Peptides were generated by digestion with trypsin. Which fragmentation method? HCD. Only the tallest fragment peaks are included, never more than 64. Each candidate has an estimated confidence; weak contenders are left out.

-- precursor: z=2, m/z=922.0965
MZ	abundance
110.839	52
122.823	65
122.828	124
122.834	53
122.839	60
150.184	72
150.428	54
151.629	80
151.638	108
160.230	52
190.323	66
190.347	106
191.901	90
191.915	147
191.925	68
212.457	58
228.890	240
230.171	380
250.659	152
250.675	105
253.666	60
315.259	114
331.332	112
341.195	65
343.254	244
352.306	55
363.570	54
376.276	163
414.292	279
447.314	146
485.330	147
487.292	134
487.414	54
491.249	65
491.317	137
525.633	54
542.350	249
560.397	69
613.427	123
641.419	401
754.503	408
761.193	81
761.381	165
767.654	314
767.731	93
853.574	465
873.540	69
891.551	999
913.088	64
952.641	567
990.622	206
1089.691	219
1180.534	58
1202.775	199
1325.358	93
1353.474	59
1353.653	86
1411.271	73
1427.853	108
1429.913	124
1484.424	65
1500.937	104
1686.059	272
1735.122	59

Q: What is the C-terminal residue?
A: Lysine, written K.

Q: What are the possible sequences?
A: (tmt)-LAAGVIVVPSFLAK(tmt)
Match confidence: secure

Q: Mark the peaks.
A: y1 (376.276) | y2 (447.314) | y3 (560.397) | y6 (891.551) | y7 (990.622) | y8 (1089.691) | y9 (1202.775) | y13 (1500.937) | b1 (343.254) | b2 (414.292) | b3 (485.330) | b4 (542.350) | b5 (641.419) | b6 (754.503) | b7 (853.574) | b8 (952.641) | y6-H2O (873.540) | a1 (315.259) | a5 (613.427) | p-H2O^2 (913.088) | cleaved tag (230.171)

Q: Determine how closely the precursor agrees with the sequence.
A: The calculated value is m/z 922.0947, and the resulting error is +2.0 ppm.

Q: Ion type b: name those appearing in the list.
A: b1, b2, b3, b4, b5, b6, b7 and b8.

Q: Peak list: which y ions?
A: y1, y2, y3, y6, y7, y8, y9 and y13.